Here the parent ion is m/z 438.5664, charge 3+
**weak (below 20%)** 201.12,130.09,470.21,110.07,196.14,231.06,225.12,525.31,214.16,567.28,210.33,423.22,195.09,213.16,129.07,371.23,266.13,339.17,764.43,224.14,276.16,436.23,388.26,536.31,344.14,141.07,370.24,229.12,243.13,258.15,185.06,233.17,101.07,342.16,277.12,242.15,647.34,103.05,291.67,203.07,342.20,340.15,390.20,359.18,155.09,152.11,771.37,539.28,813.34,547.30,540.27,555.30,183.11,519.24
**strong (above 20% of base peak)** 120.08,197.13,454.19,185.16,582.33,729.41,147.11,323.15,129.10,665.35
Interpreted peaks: y1 +K = 147.11, y3 +QI = 388.26, y4 +H = 525.31, y5 +G = 582.33, y5^2 = 291.67, y6 +F = 729.41, b2 +QL = 242.15, y1-H2O = 129.10, y1-NH3 = 130.09, y3-H2O = 370.24, y3-NH3 = 371.23, b2-H2O = 224.14, b2-NH3 = 225.12, b3-H2O = 339.17, b3-NH3 = 340.15, b4-H2O = 454.19, b5-H2O = 567.28, b7-H2O = 771.37, b9-NH3^2 = 519.24, a1 = 101.07, a2 = 214.16, internal GH = 195.09, internal LD-CO = 201.12, internal DD-CO = 203.07, internal LD = 229.12, internal DD = 231.06, internal HQ = 266.13, internal GHQ = 323.15, internal FGH = 342.16, internal LDD = 344.14, internal GHQI = 436.23, internal FGHQ = 470.21, imm. H = 110.07, imm. F = 120.08
Proposed peptides:
1. QLDDIFGHQIK, probability 99%
Calculated monoisotopic mass: 1312.6776 Da
Mass error: -0.1 ppm
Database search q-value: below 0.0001
Neutral mass: 1312.677 Da
Stretches of unproven order: Q1-L2, D3-I5, Q9-I10

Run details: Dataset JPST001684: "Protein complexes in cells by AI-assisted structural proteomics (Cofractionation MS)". The sample was prepared from Bacillus subtilis subsp. subtilis str. 168. Sample details: strain: 168. Digestion protease: trypsin. Instrument used: Q Exactive.